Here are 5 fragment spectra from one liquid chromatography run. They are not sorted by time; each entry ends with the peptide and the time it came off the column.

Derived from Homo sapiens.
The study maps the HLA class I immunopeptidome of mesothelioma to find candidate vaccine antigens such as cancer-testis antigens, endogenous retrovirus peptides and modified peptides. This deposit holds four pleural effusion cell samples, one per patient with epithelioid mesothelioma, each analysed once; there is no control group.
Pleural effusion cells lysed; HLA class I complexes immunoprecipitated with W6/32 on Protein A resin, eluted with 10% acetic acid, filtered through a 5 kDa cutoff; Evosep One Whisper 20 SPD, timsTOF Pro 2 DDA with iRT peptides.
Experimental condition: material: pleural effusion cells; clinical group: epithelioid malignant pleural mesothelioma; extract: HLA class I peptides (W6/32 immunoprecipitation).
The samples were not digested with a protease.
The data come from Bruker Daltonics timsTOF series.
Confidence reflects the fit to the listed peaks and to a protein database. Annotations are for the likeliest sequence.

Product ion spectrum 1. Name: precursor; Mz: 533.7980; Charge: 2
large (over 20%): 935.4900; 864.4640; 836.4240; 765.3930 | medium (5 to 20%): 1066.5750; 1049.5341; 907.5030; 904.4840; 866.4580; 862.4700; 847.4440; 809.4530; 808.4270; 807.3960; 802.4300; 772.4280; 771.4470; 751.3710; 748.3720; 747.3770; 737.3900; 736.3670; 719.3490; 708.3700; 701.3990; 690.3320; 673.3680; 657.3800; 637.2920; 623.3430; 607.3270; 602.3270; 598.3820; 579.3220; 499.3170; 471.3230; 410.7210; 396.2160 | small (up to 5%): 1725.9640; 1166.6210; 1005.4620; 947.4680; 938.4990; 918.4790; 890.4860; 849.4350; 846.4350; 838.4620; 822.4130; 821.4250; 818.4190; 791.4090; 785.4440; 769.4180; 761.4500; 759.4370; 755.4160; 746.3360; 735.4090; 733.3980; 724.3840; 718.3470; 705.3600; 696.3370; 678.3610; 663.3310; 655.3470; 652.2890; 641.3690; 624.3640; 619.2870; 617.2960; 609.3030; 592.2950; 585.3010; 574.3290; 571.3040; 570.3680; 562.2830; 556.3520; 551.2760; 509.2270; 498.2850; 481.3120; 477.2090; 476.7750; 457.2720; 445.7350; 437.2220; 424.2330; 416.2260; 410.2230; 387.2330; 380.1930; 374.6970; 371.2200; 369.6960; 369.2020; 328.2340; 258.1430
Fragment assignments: b7 864.4640, b6 765.3930, b8 935.4900, parent 1066.5750, a6 737.3900, b5 602.3270, b6-NH3 748.3720, a8 907.5030, b4 499.3170, y7 809.4530, b7-NH3 847.4440, a4 471.3230, b6-H2O 747.3770, a5 574.3290, y8 938.4990, b7-H2O 846.4350, b4-H2O 481.3120, b8-NH3 918.4790, b2 258.1430, internal EKL 371.2200, b3-NH3 369.2020, b5-NH3 585.3010
Proposed peptide: KEKLCYVAL (confidence 99%)
RT: 30.5 min

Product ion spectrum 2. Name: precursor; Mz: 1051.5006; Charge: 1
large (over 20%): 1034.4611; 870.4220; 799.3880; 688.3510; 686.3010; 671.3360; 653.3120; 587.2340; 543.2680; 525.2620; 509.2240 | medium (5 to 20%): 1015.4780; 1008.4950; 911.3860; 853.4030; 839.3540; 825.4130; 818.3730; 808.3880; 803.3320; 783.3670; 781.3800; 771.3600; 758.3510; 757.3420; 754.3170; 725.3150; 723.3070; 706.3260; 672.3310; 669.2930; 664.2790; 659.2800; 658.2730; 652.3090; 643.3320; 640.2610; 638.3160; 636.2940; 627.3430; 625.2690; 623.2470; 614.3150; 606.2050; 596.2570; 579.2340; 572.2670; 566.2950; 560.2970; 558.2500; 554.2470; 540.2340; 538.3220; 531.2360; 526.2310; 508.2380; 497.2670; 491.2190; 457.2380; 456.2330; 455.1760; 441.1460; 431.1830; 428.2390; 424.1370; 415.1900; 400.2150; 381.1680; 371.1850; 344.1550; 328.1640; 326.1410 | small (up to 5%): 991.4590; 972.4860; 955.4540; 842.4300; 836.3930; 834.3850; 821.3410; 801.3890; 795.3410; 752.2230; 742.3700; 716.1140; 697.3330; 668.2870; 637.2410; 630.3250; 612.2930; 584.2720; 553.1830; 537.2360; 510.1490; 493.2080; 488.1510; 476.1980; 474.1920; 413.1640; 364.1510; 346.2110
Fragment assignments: b7 799.3880, b8 870.4220, b6 671.3360, b6-H2O 653.3120, b5 543.2680, y4 509.2240, parent-NH3 1034.4611, b5-H2O 525.2620, y7 839.3540, b7-H2O 781.3800, y5 596.2570, internal QSQ 344.1550, b8-NH3 853.4030, y6-H2O 706.3260, b5-NH3 526.2310, y5-NH3 579.2340, a4 428.2390, b6 isotope 672.3310, a6 643.3320, internal SQQA 415.1900, b4 456.2330, y3 381.1680, y4-H2O 491.2190, internal QSQ-H2O 326.1410, a8 842.4300, y7-H2O 821.3410
Proposed peptide: IVDQSQQAY (confidence 99%)
RT: 10.6 min

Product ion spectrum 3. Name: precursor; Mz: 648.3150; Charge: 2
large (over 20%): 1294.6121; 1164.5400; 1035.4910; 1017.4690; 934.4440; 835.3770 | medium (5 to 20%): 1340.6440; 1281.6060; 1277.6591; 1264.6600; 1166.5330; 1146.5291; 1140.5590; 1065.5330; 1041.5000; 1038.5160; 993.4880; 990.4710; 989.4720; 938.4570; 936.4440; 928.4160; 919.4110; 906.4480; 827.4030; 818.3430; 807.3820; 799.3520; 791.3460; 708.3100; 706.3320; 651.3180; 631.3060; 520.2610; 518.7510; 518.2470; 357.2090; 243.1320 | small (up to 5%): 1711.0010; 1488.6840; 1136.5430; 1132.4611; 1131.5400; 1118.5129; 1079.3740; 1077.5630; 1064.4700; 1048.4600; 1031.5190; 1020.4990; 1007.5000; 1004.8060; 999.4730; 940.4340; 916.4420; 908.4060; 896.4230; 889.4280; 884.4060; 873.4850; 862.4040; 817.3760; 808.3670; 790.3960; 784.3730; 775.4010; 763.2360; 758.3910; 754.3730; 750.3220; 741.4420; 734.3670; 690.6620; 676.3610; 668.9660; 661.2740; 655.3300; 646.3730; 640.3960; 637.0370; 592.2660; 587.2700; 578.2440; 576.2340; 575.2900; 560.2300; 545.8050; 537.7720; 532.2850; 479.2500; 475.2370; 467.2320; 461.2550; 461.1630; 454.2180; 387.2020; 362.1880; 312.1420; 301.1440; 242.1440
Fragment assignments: b8 934.4440, b7 835.3770, b9 1035.4910, b9-H2O 1017.4690, b10 1164.5400, b6 706.3320, b10-H2O 1146.5291, b4 520.2610, a7 807.3820, b3 357.2090, a8 906.4480, y2-H2O 243.1320, b7-NH3 818.3430, b5-H2O 631.3060, b9++ 518.2470, y4 461.2550, a9 1007.5000, y3 362.1880, b8-H2O 916.4420, a10 1136.5430, b7-H2O 817.3760
Proposed peptide: KEVYEGEVTEL (confidence 99%)
RT: 23.3 min

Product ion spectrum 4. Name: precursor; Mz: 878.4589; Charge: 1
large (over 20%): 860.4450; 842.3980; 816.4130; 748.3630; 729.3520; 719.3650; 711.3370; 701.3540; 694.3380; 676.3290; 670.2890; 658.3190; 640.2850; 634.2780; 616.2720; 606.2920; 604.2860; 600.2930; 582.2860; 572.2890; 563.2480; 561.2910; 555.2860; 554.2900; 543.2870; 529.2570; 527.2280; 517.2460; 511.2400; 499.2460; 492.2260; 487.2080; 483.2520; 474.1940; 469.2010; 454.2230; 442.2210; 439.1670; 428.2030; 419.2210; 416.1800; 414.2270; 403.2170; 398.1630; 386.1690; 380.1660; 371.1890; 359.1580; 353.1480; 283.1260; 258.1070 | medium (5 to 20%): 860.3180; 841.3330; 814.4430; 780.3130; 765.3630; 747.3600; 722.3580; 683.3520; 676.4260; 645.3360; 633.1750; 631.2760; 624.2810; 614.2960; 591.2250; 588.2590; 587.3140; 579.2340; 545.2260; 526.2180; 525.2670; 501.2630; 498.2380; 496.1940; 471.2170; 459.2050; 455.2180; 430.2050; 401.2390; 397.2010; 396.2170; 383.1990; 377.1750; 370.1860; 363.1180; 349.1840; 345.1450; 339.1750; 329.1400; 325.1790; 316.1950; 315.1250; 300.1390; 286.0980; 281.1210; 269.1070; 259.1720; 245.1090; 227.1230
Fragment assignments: parent-H2O 860.4450, b7-H2O 582.2860, b8-H2O 729.3520, b7 600.2930, b6 499.2460, b4 371.1890, y7-H2O 676.3290, b5 442.2210, a8 719.3650, y4-H2O 419.2210, internal AAD 258.1070, a5 414.2270, y7 694.3380, y8 765.3630, internal AADA 329.1400, internal AGTF 377.1750, internal ADAG 315.1250, b8 747.3600
Proposed peptide: LAADAGTFL (confidence 99%)
RT: 38.2 min

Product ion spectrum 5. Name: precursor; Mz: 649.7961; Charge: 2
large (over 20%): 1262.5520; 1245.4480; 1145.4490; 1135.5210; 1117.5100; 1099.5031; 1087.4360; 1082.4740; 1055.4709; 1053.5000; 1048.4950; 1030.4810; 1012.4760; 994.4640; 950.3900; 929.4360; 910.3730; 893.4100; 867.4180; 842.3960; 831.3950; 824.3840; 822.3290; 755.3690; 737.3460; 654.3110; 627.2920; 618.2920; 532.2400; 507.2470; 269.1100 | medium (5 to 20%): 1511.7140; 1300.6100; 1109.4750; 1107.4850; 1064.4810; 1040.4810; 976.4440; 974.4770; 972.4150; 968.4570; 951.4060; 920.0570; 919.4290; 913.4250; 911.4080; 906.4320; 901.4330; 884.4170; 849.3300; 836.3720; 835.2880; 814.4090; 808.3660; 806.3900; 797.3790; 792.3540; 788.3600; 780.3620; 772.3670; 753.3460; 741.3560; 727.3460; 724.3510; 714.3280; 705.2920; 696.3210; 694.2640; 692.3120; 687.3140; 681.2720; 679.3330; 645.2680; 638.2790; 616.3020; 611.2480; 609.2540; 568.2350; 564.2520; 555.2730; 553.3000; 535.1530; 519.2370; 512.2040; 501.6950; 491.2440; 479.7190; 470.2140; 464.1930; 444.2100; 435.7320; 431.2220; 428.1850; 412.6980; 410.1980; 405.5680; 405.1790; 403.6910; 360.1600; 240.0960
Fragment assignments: b10-H2O 1099.5031, b4 507.2470, b5 654.3110, b7 842.3960, b10 1117.5100, y10 1135.5210, b6 755.3690, b9 1030.4810, y2 269.1100, b9-H2O 1012.4760, b8 929.4360, y9 1048.4950, b6-H2O 737.3460, b7-H2O 824.3840, b8-H2O 911.4080, y6 645.2680, y7 792.3540, a8 901.4330, a7 814.4090, b7-H2O++ 412.6980
Proposed peptide: YSKQFTSSTSY (confidence 99%)
RT: 13.0 min